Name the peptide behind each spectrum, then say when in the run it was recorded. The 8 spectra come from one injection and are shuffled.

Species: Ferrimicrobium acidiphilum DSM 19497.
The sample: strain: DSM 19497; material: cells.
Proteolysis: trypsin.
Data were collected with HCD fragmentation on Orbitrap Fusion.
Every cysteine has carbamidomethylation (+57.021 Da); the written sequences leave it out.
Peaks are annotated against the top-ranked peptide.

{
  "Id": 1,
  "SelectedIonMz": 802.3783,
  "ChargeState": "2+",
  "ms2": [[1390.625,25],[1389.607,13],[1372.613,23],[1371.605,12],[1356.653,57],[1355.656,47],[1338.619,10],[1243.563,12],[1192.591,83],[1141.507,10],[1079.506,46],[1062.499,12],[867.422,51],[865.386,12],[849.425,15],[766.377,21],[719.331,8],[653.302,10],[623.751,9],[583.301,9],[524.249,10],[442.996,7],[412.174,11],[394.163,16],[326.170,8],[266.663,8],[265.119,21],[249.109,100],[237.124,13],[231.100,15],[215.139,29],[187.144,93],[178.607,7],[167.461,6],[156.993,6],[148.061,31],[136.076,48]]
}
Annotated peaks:
148.06 y1 +E
249.11 y2 +T
412.17 y3 +Y
1389.61 y12
215.14 b2 +TI
766.38 b7
867.42 b8 +T
1079.51 b10 +PD
1192.59 b11 +I
1355.66 b12 +Y
231.10 y2-18
394.16 y3-18
719.33 y6-18
1371.61 y12-18
326.17 b3-18
187.14 a2
237.12 internal YT-28
265.12 internal YT
136.08 imm Y
1356.65 b12 M+1
Putative peptide: TIEDGIHTPDIYTE (98%)
RT (min): 33.0

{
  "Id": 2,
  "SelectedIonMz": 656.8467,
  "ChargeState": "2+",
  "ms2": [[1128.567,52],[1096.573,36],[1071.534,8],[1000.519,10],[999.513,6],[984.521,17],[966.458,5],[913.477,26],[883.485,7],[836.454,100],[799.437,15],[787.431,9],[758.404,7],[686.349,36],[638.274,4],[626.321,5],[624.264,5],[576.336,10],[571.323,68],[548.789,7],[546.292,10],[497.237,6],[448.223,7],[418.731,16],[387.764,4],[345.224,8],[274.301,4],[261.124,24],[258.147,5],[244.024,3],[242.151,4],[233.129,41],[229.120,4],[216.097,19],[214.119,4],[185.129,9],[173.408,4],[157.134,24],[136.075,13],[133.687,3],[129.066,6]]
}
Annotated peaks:
345.22 y3 +GLR
571.32 y5 +PQ[Deamidated]
686.35 y6 +D
799.44 y7 +I
913.48 y8 +N
984.52 y9 +A
1071.53 y10 +S
1128.57 y11 +G
185.13 b2 +AI
242.15 b3 +G
497.24 b6-17
157.13 a2
216.10 internal GSA
229.12 internal ID
258.15 internal IGS
Putative peptide: AIGSANIDPQ[Deamidated]GLR (98%)
RT (min): 28.7

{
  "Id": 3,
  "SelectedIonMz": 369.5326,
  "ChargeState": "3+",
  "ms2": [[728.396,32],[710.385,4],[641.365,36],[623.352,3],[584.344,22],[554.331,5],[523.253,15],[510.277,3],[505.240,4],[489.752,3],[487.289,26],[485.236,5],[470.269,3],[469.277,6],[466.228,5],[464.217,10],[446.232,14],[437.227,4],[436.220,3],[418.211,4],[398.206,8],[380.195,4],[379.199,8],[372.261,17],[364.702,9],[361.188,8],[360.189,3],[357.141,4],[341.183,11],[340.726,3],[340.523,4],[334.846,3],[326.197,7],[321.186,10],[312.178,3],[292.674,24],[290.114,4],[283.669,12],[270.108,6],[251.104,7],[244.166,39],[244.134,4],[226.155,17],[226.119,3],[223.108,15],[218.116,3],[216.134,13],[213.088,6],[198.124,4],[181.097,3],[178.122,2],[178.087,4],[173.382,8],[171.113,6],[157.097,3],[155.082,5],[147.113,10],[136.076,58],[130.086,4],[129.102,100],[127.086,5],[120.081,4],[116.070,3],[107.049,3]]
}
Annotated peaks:
147.11 y1 +K
244.17 y2 +P
372.26 y3 +K
487.29 y4 +D
584.34 y5 +P
292.67 y5(2+)
641.37 y6 +G
321.19 y6(2+)
728.40 y7 +S
364.70 y7(2+)
446.23 y8(2+) +Y
510.28 y9(2+) +K
340.52 y9(3+)
216.13 b2 +SK
379.20 b3 +Y
466.23 b4 +S
523.25 b5 +G
129.10 y1-18
130.09 y1-17
226.16 y2-18
178.12 y3-17(2+)
469.28 y4-18
283.67 y5-18(2+)
623.35 y6-18
312.18 y6-18(2+)
710.39 y7-18
437.23 y8-18(2+)
198.12 b2-18
361.19 b3-18
181.10 b3-18(2+)
505.24 b5-18
127.09 internal GP-28
155.08 internal GP
213.09 internal PD
223.11 internal YS-28
251.10 internal YS
270.11 internal GPD
341.18 internal PDK
357.14 internal SGPD
398.21 internal GPDK
436.22 internal KYSG
136.08 imm Y
Putative peptide: SKYSGPDKPK (99%)
RT (min): 63.2

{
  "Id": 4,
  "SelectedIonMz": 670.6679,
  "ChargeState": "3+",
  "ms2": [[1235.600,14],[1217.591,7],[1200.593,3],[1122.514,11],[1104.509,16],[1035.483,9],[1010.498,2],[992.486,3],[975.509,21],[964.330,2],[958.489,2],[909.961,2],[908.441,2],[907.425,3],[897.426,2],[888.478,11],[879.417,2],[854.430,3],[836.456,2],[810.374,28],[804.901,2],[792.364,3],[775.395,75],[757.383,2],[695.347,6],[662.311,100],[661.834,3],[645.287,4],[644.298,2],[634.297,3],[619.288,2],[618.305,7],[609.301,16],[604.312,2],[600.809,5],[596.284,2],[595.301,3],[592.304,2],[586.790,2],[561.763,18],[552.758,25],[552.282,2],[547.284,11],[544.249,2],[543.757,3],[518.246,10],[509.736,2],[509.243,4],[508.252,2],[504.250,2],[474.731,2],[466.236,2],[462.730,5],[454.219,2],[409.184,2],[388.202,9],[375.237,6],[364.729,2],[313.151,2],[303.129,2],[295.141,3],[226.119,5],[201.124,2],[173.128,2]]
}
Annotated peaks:
375.24 y3 +SLR
547.28 y5 +GD
662.31 y6 +N[Deamidated]
775.40 y7 +I
388.20 y7(2+)
888.48 y8 +L
975.51 y9 +S
552.28 y10(2+) +Q
600.81 y11(2+) +P
804.90 y15(2+)
854.43 y16(2+) +V
303.13 b3 +SSQ
596.28 b6 +VGH
695.35 b7 +V
810.37 b8 +D
907.43 b9 +P
454.22 b9(2+)
1035.48 b10 +Q
518.25 b10(2+)
1122.51 b11 +S
561.76 b11(2+)
1235.60 b12 +L
618.31 b12(2+)
644.30 y6-18
645.29 y6-17
757.38 y7-18
958.49 y9-17
592.30 y11-17(2+)
909.96 y17-17(2+)
792.36 b8-18
509.24 b10-18(2+)
509.74 b10-17(2+)
1104.51 b11-18
552.76 b11-18(2+)
1217.59 b12-18
609.30 b12-18(2+)
173.13 internal SL-28
201.12 internal SL
226.12 internal PQ
295.14 internal PQS-18
313.15 internal PQS
409.18 internal GHVD
Putative peptide: SSQVGHVDPQSLIN[Deamidated]GDSLR (99%)
RT (min): 29.9

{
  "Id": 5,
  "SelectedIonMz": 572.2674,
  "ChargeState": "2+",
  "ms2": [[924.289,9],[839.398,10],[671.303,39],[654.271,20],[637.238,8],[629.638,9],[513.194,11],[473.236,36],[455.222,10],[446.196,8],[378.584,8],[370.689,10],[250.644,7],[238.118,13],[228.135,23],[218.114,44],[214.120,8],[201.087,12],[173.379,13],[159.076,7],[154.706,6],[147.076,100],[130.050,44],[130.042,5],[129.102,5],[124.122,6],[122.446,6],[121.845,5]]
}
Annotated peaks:
147.08 y1 +Q
218.11 y2 +A
473.24 y5 +PAS
228.14 b2 +IN
671.30 b6
839.40 b8 +PA
130.05 y1-17
201.09 y2-17
455.22 y5-18
654.27 b6-17
159.08 internal AS
214.12 internal NV
Putative peptide: INVDDNPASAQ (99%)
RT (min): 25.4

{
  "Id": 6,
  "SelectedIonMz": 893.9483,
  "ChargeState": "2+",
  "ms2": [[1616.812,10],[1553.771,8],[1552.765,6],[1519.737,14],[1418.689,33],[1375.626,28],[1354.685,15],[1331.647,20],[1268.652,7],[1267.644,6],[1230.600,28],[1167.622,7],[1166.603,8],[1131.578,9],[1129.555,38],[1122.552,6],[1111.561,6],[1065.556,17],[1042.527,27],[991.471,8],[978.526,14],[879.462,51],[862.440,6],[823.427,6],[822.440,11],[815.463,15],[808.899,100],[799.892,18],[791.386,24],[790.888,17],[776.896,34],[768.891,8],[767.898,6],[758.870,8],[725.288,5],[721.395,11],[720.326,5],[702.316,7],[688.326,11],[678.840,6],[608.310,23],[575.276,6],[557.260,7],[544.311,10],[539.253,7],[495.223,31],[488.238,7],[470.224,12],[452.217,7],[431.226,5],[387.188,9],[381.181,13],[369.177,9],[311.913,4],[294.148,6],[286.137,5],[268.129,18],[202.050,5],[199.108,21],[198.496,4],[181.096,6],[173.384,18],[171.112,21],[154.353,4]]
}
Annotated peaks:
294.15 y2 +M[Oxidation]K
381.18 y3 +S
495.22 y4 +N
608.31 y5 +I
721.40 y6 +I
822.44 y7 +T
879.46 y8 +G
1042.53 y9 +Y
1129.56 y10 +S
1230.60 y11 +T
1331.65 y12 +T
1418.69 y13 +S
1519.74 y14 +T
1616.81 y15 +P
808.90 y15(2+)
171.11 b2 +AV
544.31 y5-64
815.46 y8-64
862.44 y8-17
431.23 y8-18(2+)
978.53 y9-64
1065.56 y10-64
1111.56 y10-18
1166.60 y11-64
1354.69 y13-64
776.90 y15-64(2+)
799.89 y15-18(2+)
181.10 internal PT-18
199.11 internal PT
268.13 internal PTS-18
286.14 internal PTS
387.19 internal PTST
488.24 internal PTSTT
Putative peptide: AVPTSTTSYGTIINSM[Oxidation]K (99%)
RT (min): 27.6

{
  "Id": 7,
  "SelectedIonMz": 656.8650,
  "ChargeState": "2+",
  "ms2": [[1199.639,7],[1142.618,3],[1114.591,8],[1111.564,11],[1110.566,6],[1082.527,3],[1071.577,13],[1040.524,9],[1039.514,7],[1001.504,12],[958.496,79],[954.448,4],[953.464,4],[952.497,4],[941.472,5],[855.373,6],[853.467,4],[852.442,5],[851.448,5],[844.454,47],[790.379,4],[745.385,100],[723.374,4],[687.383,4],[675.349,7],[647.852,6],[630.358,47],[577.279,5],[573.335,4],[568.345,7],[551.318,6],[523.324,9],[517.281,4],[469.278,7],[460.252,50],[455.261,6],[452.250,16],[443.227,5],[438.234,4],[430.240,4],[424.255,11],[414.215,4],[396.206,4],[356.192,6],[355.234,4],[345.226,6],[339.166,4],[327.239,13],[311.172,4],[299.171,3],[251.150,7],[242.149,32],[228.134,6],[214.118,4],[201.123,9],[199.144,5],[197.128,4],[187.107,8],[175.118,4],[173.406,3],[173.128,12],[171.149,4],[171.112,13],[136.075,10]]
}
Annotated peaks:
175.12 y1 +R
460.25 y4 +PST
573.34 y5 +L
630.36 y6 +G
745.39 y7 +D
844.45 y8 +V
958.50 y9 +N
1071.58 y10 +L
1142.62 y11 +A
1199.64 y12 +G
171.11 b2 +LG
242.15 b3 +A
355.23 b4 +L
469.28 b5 +N
568.35 b6 +V
443.23 y4-17
414.22 y8-17(2+)
941.47 y9-17
452.25 b5-17
551.32 b6-17
723.37 b8-17
327.24 a4
647.85 prec-18(2+)
214.12 internal NV
228.13 internal LN
299.17 internal ALN
356.19 internal GALN
Putative peptide: LGALNVDGLPSTR (99%)
RT (min): 30.5

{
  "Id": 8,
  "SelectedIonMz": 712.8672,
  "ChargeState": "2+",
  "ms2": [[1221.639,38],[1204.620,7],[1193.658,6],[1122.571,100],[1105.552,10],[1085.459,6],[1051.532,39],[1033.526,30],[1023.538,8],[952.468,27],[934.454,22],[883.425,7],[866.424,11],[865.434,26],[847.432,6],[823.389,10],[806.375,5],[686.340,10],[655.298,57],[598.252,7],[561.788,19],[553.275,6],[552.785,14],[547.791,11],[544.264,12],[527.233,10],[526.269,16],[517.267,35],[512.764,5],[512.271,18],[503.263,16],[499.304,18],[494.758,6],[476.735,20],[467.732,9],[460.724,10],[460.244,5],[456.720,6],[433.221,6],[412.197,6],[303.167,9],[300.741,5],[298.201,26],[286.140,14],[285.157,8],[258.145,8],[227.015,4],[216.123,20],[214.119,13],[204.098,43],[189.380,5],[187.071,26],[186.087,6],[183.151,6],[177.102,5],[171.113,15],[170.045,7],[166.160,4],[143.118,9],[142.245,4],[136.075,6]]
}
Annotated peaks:
204.10 y2 +NA
303.17 y3 +V
527.23 b5
655.30 b6 +Q
865.43 b8 +PL
433.22 b8(2+)
952.47 b9 +S
476.74 b9(2+)
1051.53 b10 +V
526.27 b10(2+)
1122.57 b11 +A
561.79 b11(2+)
1221.64 b12 +V
186.09 y2-18
187.07 y2-17
285.16 y3-18
286.14 y3-17
934.45 b9-18
467.73 b9-18(2+)
1033.53 b10-18
517.27 b10-18(2+)
1105.55 b11-17
552.79 b11-18(2+)
553.28 b11-17(2+)
1204.62 b12-17
177.10 a2
1023.54 a10
143.12 internal VA-28
171.11 internal VA
214.12 internal VN
258.15 internal SVA
Putative peptide: GFANHQPLSVAVNA (99%)
RT (min): 29.1